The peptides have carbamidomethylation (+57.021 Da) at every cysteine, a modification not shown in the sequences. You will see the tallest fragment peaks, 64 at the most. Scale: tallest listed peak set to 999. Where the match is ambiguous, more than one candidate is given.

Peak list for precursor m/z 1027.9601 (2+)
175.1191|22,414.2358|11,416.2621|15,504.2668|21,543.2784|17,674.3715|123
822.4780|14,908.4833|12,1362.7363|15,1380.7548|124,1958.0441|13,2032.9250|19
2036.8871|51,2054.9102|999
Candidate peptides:
1. AKQEEKEEEEEEEAVAR with a sodium ion in place of a proton (+21.982 Da); the site is not settled | 40%
Fragment assignments:
y1	175.1191
y4	416.2621
parent	2054.9102

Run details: Source species: Mus musculus. Sample conditions: strain: NOD; material: pancreatic islets. Digested with trypsin. These spectra were measured on timsTOF. Peaks come from MaxQuant's processed lists, in which most multiply charged fragments are given as 1+.